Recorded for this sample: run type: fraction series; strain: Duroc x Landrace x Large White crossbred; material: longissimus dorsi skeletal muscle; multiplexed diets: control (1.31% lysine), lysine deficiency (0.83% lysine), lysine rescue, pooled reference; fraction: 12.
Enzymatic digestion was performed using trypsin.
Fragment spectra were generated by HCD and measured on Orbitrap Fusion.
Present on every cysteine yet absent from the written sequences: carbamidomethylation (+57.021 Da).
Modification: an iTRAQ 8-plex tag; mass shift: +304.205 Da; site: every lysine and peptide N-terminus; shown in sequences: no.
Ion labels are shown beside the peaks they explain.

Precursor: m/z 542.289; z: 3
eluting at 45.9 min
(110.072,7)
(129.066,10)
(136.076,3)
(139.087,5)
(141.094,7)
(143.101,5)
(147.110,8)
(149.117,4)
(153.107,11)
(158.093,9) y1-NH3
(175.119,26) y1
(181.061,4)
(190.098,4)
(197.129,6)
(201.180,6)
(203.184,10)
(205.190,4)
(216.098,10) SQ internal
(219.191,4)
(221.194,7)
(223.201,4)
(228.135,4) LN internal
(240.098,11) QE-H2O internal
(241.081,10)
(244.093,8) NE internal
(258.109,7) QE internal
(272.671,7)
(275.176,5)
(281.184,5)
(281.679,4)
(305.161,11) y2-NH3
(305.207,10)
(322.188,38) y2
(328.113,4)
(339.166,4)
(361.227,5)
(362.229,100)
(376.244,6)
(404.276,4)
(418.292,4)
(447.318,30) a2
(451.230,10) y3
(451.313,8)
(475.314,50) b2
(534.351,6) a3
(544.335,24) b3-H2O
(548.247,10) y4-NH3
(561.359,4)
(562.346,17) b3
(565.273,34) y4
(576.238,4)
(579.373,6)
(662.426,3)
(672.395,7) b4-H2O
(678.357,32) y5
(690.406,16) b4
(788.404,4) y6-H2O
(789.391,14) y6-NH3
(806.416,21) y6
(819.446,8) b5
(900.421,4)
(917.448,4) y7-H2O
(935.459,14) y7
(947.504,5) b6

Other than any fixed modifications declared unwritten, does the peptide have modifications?
Modifications to report: none.

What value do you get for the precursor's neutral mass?
1623.845 Da; that is (m/z − 1.00728) times 3.

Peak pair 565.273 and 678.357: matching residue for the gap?
The distance between the peaks is 113.084, which fits the residue mass of leucine or isoleucine (L/I), 113.084.

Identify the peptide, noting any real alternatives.
GLSQEQLNEFR 99%

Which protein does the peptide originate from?
Actinin alpha 3 (ACTN3, A0A5G2QU26), residues 759 to 769 (other genes whose proteins hold it: 12).

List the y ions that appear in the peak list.
y1, y2, y3, y4, y5, y6 and y7.

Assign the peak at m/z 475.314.
The peak at m/z 475.314 is the ion b2, which here means the first 2 residues (GL), charge 1+.

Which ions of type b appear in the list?
b2, b3, b4, b5 and b6.